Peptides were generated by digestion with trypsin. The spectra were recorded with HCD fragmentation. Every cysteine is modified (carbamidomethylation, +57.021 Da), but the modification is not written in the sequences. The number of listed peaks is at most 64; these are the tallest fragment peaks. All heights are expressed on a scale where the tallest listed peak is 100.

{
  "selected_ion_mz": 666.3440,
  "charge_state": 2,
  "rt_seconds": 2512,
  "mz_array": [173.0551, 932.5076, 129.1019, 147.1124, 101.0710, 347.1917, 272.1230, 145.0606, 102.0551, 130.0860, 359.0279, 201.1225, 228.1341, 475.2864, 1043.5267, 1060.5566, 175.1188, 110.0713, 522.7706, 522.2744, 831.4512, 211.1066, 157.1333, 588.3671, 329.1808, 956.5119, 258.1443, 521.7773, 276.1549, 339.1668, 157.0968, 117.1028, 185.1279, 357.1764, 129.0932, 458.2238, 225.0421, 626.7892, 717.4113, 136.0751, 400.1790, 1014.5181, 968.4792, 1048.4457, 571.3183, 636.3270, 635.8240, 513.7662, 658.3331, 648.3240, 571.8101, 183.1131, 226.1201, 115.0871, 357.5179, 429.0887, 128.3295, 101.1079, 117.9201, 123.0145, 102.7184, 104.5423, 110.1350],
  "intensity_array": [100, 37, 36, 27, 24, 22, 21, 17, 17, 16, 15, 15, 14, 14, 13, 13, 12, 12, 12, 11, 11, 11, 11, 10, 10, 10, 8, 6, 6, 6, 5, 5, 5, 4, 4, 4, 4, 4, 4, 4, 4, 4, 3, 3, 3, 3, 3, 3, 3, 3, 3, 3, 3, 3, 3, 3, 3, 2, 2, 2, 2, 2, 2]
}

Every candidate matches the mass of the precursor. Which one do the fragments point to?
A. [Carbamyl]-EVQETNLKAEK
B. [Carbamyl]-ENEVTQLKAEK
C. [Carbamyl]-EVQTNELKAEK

Option C.

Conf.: 99%
Peak labels:
- 101.07: imm. Q
- 101.11: imm. K
- 102.06: imm. E
- 129.10: y1-H2O
- 130.09: y1-NH3
- 145.06: a1
- 147.11: y1
- 173.06: b1
- 228.13: VQ internal
- 258.14: y2-H2O
- 272.12: b2
- 276.15: y2
- 329.18: y3-H2O
- 339.17: NEL-H2O internal
- 347.19: y3
- 357.18: NEL internal
- 400.18: b3
- 458.22: TNEL internal
- 475.29: y4
- 521.78: y9-H2O 2+
- 522.27: y9-NH3 2+
- 571.32: y10-H2O 2+
- 571.81: y10-NH3 2+
- 588.37: y5
- 717.41: y6
- 831.45: y7
- 932.51: y8
- 1043.53: y9-NH3
- 1060.56: y9